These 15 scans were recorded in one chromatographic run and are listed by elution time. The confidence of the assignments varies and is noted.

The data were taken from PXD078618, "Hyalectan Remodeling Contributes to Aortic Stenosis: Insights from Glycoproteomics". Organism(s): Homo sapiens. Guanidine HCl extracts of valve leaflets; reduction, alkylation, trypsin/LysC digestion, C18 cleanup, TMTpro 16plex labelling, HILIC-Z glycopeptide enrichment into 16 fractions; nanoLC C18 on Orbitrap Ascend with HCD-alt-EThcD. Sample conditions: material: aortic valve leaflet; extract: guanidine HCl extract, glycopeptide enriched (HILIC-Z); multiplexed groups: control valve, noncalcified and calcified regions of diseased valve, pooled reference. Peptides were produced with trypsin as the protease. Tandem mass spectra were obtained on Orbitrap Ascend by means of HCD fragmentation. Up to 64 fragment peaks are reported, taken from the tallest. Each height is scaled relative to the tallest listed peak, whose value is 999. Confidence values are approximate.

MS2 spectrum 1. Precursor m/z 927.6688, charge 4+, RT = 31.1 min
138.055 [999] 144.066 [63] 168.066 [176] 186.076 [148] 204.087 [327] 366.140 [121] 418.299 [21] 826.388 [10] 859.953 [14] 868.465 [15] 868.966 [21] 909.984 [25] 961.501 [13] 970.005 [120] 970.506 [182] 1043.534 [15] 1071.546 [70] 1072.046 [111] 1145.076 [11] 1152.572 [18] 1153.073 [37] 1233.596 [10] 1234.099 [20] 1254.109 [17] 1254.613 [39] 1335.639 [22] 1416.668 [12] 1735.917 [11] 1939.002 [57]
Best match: [TMTpro]-IHQNITYQVC[Carbamidomethyl]R, glycosylated (about 1972 Da of glycan, composition uncertain), highly likely
Peak annotations: HexNAc fragment (138.055); HexNAc fragment (144.066); HexNAc-2H2O (168.066); HexNAc-H2O (186.076); HexNAc (204.087); HexHexNAc (366.140); b1 (418.299); y6 (826.388); Y0^2 (868.465); Y0^2 M+1 (868.966); Y1^2 (970.005); Y1^2 M+1 (970.506); Y2^2 (1071.546); Y2^2 M+1 (1072.046); Y3^2 (1152.572); Y3^2 M+1 (1153.073); Y4^2 (1233.596); Y4^2 M+1 (1234.099); Y0 (1735.917); Y1 (1939.002)

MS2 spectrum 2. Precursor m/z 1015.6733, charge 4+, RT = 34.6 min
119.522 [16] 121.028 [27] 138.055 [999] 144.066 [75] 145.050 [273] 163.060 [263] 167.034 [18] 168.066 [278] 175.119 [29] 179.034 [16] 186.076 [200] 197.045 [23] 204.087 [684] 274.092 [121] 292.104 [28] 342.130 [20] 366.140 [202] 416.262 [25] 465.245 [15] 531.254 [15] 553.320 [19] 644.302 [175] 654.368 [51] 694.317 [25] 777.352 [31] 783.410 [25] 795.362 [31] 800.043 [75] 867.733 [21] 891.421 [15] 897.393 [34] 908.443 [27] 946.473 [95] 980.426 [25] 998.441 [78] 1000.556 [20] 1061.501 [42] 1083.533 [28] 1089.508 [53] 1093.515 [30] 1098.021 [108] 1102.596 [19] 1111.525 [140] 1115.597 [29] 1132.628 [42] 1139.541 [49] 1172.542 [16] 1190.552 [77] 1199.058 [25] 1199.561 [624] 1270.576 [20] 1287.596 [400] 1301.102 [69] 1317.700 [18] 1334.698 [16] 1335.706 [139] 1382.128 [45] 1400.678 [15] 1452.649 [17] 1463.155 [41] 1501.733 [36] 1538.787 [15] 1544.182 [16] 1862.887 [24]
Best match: [TMTpro]-C[Carbamidomethyl]NDTIPEDYETHQLR carrying about 1865 Da of N-glycan of unsettled composition, highly likely
Peak annotations: HexNAc fragment (138.055); HexNAc fragment (144.066); HexNAc-2H2O (168.066); y1 (175.119); HexNAc-H2O (186.076); HexNAc (204.087); internal-PED (342.130); HexHexNAc (366.140); y3 (416.262); b1 (465.245); y8^2 (531.254); y4 (553.320); y10^2 (644.302); y5 (654.368); b3 (694.317); b4-H2O (777.352); y6 (783.410); b4 (795.362); Y1^3 (800.043); Y2^3 (867.733); b5-NH3 (891.421); b5 (908.443); y7 (946.473); y8 (1061.501); Y0^2 (1098.021); y9-H2O (1172.542); y9 (1190.552); Y1^2 (1199.561); y10-NH3 (1270.576); y10 (1287.596); Y2^2 (1301.102); Y3^2 (1382.128); y11 (1400.678); Y4^2 (1463.155); y12 (1501.733); Y5^2 (1544.182)

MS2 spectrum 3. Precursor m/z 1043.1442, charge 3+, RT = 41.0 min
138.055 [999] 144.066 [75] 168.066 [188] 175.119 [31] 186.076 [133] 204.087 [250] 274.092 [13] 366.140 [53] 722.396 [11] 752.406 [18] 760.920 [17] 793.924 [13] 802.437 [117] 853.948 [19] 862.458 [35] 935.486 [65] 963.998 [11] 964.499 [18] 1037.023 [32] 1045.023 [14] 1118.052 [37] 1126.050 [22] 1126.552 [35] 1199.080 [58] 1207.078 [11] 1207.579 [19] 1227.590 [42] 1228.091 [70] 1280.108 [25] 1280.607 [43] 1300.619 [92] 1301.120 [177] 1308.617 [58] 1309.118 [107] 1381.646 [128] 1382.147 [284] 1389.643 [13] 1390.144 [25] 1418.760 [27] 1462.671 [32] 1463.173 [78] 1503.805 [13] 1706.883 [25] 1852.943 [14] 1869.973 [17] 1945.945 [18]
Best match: unidentified

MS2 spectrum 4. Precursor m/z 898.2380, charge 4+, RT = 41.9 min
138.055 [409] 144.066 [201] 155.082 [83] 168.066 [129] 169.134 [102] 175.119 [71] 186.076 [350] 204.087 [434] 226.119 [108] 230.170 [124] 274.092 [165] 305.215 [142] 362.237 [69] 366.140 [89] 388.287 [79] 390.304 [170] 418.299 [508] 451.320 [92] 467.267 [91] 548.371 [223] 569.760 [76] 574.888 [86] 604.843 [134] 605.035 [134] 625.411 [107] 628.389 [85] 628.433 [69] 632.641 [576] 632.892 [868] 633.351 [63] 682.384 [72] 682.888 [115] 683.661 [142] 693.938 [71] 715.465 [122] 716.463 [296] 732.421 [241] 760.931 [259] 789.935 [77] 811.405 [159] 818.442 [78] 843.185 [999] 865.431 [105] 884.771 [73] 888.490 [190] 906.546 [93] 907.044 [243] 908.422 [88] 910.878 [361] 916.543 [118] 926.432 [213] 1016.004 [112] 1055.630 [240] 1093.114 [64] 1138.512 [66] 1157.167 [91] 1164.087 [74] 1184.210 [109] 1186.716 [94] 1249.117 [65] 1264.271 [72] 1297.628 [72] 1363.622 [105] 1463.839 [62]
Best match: [TMTpro]-IPLSPEVTHTK[TMTpro]PAPK[TMTpro] with O-linked sugar of composition HexNAc3Hex1NeuAc1 (+1062.386 Da); the site is not settled, highly likely
Peak annotations: HexNAc fragment (138.055); HexNAc fragment (144.066); HexNAc-2H2O (168.066); HexNAc-H2O (186.076); HexNAc (204.087); NeuAc-H2O (274.092); intact tag (305.215); HexHexNAc (366.140); a1 (390.304); b1 (418.299); y1 (451.320); y2 (548.371); y5^2 (574.888); y11^3 (605.035); y6^2 (625.411); b3 (628.433); Y0^4 (632.641); Y0^4 M+1 (632.892); y7^2 (693.938); b4 (715.465); y4 (716.463); Y0^3 (843.185); b11^2 (906.546); y11^2 (907.044); Y1^3 (910.878); y14^2 (1055.630); Y0^2 (1264.271)

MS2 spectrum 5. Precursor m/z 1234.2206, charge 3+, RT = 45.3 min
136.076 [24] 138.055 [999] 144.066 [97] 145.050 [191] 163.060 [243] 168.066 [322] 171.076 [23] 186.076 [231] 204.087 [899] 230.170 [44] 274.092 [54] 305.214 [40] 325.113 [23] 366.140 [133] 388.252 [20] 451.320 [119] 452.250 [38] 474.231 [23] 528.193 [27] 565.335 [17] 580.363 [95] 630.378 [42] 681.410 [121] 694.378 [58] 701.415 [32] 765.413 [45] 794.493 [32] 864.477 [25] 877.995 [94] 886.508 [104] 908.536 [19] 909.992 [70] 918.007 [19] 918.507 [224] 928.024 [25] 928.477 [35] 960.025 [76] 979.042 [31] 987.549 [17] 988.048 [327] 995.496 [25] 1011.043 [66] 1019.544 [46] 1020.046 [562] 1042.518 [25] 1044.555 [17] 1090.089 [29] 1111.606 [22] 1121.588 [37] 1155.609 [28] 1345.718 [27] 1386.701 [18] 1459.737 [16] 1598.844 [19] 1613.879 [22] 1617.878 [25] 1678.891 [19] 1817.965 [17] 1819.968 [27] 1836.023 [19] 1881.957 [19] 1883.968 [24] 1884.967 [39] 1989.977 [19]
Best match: [TMTpro]-M[Oxidation]LEAYN[Glycan:HexNAc2Hex9]LTEK[TMTpro], highly likely
Modifications: a TMTpro tag on the N-terminus, oxidation on M1, an N-glycan of composition HexNAc2Hex9 on N6 and a TMTpro tag on K10; Molecular formula: C139[13C]14H252N16[15N]4O80S; Mass error: +1.7 ppm; Bond coverage: 9 of 9; Protein: Collagen alpha-1(XII) chain (COL12A1, Q99715); Protein positions: 2523-2532; Species: Homo sapiens; Order taken from the database: none
Peak annotations: imm Y (136.076); HexNAc fragment (138.055); HexNAc fragment (144.066); HexNAc-2H2O (168.066); HexNAc-H2O (186.076); HexNAc (204.087); intact tag (305.214); HexHexNAc (366.140); y1 (451.320); b1 (452.250); Hex2HexNAc (528.193); b2 (565.335); y2 (580.363); b3-CH4SO (630.378); y3 (681.410); b3 (694.378); b4-CH4SO (701.415); b4 (765.413); y4 (794.493); b5-CH4SO (864.477); y5 (908.536); Y0^2 (918.507); b5 (928.477); Y1^2 (1020.046); b6 (1042.518); Y2^2 (1121.588); b7 (1155.609); Y0 (1836.023)

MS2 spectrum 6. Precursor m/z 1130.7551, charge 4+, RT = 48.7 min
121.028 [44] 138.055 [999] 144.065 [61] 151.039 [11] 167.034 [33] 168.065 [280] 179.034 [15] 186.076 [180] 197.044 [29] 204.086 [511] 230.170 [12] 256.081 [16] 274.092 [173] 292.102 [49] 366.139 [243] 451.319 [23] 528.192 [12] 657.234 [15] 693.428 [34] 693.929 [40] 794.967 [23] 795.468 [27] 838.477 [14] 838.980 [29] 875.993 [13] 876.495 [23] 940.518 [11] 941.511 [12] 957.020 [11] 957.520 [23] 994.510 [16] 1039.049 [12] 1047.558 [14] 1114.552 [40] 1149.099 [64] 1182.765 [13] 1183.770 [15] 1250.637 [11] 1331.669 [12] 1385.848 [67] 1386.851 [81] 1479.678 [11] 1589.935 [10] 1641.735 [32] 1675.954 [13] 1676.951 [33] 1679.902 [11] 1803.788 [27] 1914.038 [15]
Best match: no peptide assigned

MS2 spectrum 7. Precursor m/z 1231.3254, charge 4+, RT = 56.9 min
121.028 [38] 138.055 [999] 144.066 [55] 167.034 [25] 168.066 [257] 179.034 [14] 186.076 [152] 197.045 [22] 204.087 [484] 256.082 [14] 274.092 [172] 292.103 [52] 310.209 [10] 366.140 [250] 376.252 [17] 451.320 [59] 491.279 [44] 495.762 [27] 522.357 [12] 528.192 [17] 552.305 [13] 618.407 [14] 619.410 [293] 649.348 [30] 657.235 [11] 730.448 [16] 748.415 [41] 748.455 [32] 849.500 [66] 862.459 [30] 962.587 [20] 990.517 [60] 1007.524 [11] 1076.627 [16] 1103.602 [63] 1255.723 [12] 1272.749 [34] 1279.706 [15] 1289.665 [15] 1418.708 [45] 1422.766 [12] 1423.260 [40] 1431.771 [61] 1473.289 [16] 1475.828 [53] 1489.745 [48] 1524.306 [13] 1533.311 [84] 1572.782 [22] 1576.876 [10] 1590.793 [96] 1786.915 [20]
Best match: [TMTpro]-ADGTVNQIEGEATPVNLTEPAK[TMTpro] with an N-glycan of about 2060 Da, composition not settled, highly likely
Peak annotations: HexNAc fragment (138.055); HexNAc fragment (144.066); HexNAc-2H2O (168.066); HexNAc-H2O (186.076); HexNAc (204.087); NeuAc-H2O (274.092); NeuAc (292.103); y3^2 (310.209); HexHexNAc (366.140); b1 (376.252); y1 (451.320); b2 (491.279); y2 (522.357); Hex2HexNAc (528.192); y3 (619.410); b4 (649.348); HexHexNAcNeuAc (657.235); y4-H2O (730.448); b5 (748.415); y4 (748.455); y5 (849.500); b6 (862.459); y6 (962.587); b7 (990.517); y7 (1076.627); b8 (1103.602); y9-NH3 (1255.723); y9 (1272.749); b10 (1289.665); b11 (1418.708); Y0^2 (1431.771); b12 (1489.745); Y1^2 (1533.311); b13-H2O (1572.782); b13 (1590.793); b15 (1786.915)

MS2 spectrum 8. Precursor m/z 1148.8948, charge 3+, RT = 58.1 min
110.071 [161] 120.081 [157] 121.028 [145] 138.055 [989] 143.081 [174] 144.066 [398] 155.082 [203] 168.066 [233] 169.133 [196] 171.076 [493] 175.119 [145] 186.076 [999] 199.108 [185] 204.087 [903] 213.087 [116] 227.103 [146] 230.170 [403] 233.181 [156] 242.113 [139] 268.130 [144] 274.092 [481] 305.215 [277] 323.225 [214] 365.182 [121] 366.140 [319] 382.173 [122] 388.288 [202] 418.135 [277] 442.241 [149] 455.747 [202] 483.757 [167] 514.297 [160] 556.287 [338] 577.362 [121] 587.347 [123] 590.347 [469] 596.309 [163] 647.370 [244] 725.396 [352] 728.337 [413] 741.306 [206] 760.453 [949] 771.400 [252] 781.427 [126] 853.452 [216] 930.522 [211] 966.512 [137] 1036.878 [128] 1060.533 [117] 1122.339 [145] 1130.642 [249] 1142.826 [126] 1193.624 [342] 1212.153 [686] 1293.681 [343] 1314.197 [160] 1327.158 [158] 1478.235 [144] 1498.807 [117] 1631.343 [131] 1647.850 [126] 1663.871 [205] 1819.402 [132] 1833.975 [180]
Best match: unknown

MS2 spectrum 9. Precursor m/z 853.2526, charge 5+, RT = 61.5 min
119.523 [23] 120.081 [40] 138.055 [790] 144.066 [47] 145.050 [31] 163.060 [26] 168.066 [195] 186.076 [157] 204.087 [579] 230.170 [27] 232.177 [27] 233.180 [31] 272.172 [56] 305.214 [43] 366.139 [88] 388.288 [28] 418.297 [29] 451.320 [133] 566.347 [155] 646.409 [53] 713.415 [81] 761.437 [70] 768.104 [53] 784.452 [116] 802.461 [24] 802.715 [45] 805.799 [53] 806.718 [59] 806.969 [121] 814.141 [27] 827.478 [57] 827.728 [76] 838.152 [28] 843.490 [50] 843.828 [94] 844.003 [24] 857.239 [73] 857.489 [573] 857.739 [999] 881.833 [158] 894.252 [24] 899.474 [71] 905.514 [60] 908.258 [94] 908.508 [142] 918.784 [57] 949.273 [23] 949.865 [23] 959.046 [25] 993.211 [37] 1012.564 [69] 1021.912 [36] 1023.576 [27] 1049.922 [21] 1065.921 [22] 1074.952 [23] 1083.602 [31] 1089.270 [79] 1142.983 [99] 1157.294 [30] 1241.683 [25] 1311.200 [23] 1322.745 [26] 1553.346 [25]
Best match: none found

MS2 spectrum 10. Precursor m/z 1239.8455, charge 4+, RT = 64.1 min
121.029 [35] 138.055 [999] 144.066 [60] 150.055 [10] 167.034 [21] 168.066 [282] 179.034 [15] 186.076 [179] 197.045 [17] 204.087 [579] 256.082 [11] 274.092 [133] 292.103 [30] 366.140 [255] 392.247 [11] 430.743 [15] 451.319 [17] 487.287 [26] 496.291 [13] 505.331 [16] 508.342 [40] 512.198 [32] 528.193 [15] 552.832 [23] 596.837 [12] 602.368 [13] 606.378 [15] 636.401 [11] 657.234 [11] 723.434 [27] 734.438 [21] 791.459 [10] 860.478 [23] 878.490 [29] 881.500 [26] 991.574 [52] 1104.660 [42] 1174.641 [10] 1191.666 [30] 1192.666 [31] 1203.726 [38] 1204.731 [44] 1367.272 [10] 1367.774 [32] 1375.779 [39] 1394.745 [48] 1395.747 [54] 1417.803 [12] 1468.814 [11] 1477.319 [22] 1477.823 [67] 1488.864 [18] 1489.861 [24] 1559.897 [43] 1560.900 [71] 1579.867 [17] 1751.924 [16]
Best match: none found

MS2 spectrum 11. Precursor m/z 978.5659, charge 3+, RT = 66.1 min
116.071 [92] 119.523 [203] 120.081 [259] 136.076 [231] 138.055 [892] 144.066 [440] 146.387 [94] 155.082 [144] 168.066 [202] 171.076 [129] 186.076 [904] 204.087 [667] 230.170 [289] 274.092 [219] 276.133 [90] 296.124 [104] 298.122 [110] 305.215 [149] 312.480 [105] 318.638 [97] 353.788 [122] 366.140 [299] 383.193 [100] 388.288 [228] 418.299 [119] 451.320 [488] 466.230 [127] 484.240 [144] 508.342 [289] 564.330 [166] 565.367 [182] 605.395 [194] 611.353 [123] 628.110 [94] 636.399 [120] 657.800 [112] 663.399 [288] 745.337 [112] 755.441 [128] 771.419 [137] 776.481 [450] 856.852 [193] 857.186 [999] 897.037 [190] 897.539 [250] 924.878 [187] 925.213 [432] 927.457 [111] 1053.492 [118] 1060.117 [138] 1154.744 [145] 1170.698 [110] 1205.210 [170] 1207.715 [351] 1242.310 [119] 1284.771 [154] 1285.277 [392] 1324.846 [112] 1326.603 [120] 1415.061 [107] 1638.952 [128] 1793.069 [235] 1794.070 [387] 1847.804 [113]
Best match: [TMTpro]-SATVIPEIEGIK[TMTpro]AEAK[TMTpro] + O-linked sugar of composition HexNAc1Hex1 (+365.132 Da) (site open), highly likely
Peak annotations: HexNAc fragment (138.055); HexNAc fragment (144.066); HexNAc-2H2O (168.066); HexNAc-H2O (186.076); HexNAc (204.087); intact tag (305.215); HexHexNAc (366.140); y1 (451.320); b3 (564.330); b4 (663.399); b5 (776.481); Y0^3 (856.852); y11^2 (897.037); y11^2 M+1 (897.539); y5 (1154.744); Y0^2 (1284.771); Y0^2 M+1 (1285.277); y7 (1324.846); y11 (1793.069); y11 M+1 (1794.070)

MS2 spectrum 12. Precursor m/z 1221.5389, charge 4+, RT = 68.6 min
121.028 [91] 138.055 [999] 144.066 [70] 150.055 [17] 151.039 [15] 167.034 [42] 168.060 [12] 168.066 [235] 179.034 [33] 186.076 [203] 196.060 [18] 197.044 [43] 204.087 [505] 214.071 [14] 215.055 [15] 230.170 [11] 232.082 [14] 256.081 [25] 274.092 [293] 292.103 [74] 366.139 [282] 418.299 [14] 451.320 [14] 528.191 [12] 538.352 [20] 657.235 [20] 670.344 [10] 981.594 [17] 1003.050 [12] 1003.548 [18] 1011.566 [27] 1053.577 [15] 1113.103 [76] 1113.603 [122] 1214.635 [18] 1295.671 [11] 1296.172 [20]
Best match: [TMTpro]-ITYSIVQTN[Glycan:HexNAc5Hex6NeuAc3]C[Carbamidomethyl]SK[TMTpro], highly likely
Modifications: a TMTpro tag on the N-terminus, an N-glycan of composition HexNAc5Hex6NeuAc3 on N9, carbamidomethylation on C10 and a TMTpro tag on K12; Molecular formula: C185[13C]14H326N26[15N]4O106S; Mass error: +3.1 ppm; Bond coverage: 4 of 11; Protein: Kininogen-1 (KNG1, P01042); Protein positions: 197-208; Species: Homo sapiens; Order taken from the database: T2-V6, Q7-C10
Peak annotations: HexNAc fragment (138.055); HexNAc fragment (144.066); HexNAc-2H2O (168.066); HexNAc-H2O (186.076); HexNAc (204.087); NeuAc-H2O (274.092); NeuAc (292.103); HexHexNAc (366.139); b1 (418.299); y1 (451.320); Hex2HexNAc (528.191); y2 (538.352); HexHexNAcNeuAc (657.235); b6 (981.594); Y0^2 (1011.566); Y1^2 (1113.103); Y1^2 M+1 (1113.603); Y2^2 (1214.635); Y3^2 (1295.671); Y3^2 M+1 (1296.172)

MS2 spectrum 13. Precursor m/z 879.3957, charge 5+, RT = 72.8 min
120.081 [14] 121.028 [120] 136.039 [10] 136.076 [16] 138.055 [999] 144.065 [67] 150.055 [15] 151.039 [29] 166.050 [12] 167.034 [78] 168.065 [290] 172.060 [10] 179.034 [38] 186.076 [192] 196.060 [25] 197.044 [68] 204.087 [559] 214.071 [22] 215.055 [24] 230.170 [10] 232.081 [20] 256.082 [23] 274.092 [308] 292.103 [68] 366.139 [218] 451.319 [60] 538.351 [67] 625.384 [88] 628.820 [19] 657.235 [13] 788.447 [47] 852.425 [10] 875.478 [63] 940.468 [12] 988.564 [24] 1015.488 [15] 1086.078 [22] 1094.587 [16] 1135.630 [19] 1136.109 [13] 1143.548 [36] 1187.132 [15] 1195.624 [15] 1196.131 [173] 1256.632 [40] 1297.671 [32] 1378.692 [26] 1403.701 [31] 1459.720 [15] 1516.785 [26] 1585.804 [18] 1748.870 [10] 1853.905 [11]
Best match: [TMTpro]-N[Glycan:HexNAc4Hex5NeuAc2]ETYQLFLSYSSK[TMTpro], highly likely
Modifications: a TMTpro tag on the N-terminus, an N-glycan of composition HexNAc4Hex5NeuAc2 on N1 and a TMTpro tag on K13; Molecular formula: C172[13C]14H292N24[15N]4O91; Mass error: -0.3 ppm; Bond coverage: 8 of 12; Protein: Complement component C9 (C9, P02748); Protein positions: 277-289; Species: Homo sapiens; Order taken from the database: N1-Q5
Peak annotations: imm F (120.081); imm Y (136.076); HexNAc fragment (138.055); HexNAc fragment (144.065); HexNAc-2H2O (168.065); HexNAc-H2O (186.076); HexNAc (204.087); NeuAc-H2O (274.092); NeuAc (292.103); HexHexNAc (366.139); y1 (451.319); y2 (538.351); y3 (625.384); HexHexNAcNeuAc (657.235); y4 (788.447); y5 (875.478); b5 (940.468); y6 (988.564); Y0^2 (1094.587); y7 (1135.630); Y1^2 (1196.131); Y2^2 (1297.671); Y3^2 (1378.692); Y4^2 (1459.720)

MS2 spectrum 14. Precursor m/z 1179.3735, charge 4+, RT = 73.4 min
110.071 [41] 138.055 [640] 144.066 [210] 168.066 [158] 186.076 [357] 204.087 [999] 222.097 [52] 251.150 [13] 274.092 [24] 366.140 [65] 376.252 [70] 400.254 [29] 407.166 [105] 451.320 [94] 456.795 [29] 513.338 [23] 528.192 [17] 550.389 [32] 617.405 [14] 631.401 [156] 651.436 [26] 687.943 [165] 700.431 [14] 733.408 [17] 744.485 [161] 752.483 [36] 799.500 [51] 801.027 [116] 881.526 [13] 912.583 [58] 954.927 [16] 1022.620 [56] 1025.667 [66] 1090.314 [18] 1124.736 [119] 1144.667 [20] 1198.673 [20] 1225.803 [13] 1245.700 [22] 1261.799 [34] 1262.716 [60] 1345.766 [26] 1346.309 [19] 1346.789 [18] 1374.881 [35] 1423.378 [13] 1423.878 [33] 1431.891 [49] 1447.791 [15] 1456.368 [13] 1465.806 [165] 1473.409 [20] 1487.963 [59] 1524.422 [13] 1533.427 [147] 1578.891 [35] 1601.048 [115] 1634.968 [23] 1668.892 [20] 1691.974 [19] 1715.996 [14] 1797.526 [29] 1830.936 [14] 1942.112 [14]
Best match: [TMTpro]-APLGGVILVHLIIPGLNETTVK[TMTpro] carrying about 1851 Da of N-glycan of unsettled composition, taking the precursor as the M+1 isotope peak, highly likely
Peak annotations: imm H (110.071); HexNAc fragment (138.055); HexNAc fragment (144.066); HexNAc-2H2O (168.066); HexNAc-H2O (186.076); HexNAc (204.087); internal-HL (251.150); HexHexNAc (366.140); b1 (376.252); y1 (451.320); Hex2HexNAc (528.192); y2 (550.389); b10^2 (631.401); y3 (651.436); b11^2 (687.943); b5 (700.431); b12^2 (744.485); y4 (752.483); b6 (799.500); b13^2 (801.027); y5 (881.526); b7 (912.583); Y0^3 (954.927); Y1^3 (1022.620); b8 (1025.667); Y2^3 (1090.314); b9 (1124.736); y9-NH3 (1245.700); b10 (1261.799); b11 (1374.881); Y0^2 (1431.891); b12 (1487.963); Y1^2 (1533.427); b13 (1601.048); Y2^2 (1634.968); Y3^2 (1715.996)

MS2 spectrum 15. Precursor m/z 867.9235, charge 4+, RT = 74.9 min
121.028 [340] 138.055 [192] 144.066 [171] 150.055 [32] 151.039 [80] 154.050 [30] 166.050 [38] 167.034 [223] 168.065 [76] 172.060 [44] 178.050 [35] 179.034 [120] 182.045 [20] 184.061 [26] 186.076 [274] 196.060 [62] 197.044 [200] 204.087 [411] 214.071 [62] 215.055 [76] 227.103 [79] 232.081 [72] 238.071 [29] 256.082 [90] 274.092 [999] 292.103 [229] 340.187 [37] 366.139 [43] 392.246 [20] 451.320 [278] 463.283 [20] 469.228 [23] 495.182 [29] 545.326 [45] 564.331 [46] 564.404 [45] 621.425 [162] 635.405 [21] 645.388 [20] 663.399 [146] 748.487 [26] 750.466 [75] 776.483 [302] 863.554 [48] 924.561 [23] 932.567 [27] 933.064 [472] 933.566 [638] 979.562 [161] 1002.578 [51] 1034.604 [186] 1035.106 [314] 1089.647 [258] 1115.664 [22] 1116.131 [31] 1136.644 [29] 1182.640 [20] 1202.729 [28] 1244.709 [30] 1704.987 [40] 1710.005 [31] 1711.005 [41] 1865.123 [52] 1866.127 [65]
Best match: [TMTpro]-SATVIPEIEGIK[TMTpro] with O-linked sugar of composition HexNAc2Hex2NeuAc3 (+1603.551 Da) (unlocalised), highly likely
Peak annotations: HexNAc fragment (138.055); HexNAc fragment (144.066); HexNAc-2H2O (168.065); HexNAc-H2O (186.076); HexNAc (204.087); internal-PE (227.103); NeuAc-H2O (274.092); NeuAc (292.103); internal-IPE (340.187); HexHexNAc (366.139); b1 (392.246); y1 (451.320); b2 (463.283); internal-PEIE (469.228); y7^2 (545.326); b3 (564.331); y2 (564.404); y3 (621.425); a4 (635.405); b4-H2O (645.388); b4 (663.399); a5 (748.487); y4 (750.466); b5 (776.483); y5 (863.554); Y0^2 (933.064); Y0^2 M+1 (933.566); b7 (1002.578); Y1^2 (1034.604); Y1^2 M+1 (1035.106); y7 (1089.647); b8 (1115.664); y8 (1202.729); b9 (1244.709); Y0 (1865.123); Y0 M+1 (1866.127)